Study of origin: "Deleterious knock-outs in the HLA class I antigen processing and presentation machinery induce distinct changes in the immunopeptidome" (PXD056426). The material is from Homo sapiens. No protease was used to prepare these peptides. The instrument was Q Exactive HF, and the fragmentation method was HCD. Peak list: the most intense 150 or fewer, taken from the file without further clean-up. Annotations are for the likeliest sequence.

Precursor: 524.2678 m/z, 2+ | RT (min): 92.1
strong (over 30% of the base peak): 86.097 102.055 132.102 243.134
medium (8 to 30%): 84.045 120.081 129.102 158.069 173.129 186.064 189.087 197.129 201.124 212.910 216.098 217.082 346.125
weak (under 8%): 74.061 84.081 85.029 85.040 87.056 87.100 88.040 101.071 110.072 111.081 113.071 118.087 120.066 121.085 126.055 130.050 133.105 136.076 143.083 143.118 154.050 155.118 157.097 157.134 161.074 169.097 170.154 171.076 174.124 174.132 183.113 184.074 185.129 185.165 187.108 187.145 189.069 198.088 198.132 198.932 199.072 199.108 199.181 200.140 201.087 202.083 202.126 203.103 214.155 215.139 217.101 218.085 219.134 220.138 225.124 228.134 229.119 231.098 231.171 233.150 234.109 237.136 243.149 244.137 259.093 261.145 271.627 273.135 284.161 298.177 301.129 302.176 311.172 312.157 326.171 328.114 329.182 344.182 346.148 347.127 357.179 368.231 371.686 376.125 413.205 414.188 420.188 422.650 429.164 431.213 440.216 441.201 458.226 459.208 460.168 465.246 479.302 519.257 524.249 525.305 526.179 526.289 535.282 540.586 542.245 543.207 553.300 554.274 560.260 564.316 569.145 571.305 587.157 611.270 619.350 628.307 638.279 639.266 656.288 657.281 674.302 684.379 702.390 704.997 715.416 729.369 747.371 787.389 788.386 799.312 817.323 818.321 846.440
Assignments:
132.10,y1 +L
261.15,y2 +E
217.08,b2 +SE
346.13,b3 +E
459.21,b4 +I
560.26,b5 +T
674.30,b6 +N
787.39,b7 +I
243.13,y2-18
571.31,y5-18
199.07,b2-18
328.11,b3-18
441.20,b4-18
542.25,b5-18
656.29,b6-18
657.28,b6-17
189.09,a2
431.21,a4
187.15,IT-28 internal
197.13,IT-18 internal
198.09,TN-18 internal
200.14,NI-28 internal
215.14,IT internal
216.10,TN internal
228.13,NI internal
231.10,EE-28 internal
259.09,EE internal
311.17,ITN-18 internal
326.17,EIT-18 internal
329.18,ITN internal
344.18,EIT internal
357.18,NIE internal
458.23,EITN internal
74.06,Imm-T
84.05,Imm-E-18
86.10,Imm-L/I
87.06,Imm-N
102.06,Imm-E
87.10,Imm-L/I M+1
133.11,y1 M+1
198.13,IT-18 internal M+1
217.10,TN internal M+1
218.09,b2 M+1
244.14,y2-18 M+1
347.13,b3 M+1
788.39,b7 M+1
Best candidate: SEEITNIEL - 99%
Mods: none
Precursor error: +7.5 ppm
Protein: GPI-anchor transamidase (PIGK, Q92643)
Location: 175-183
Organism: Homo sapiens
Observed mass: 1046.521 Da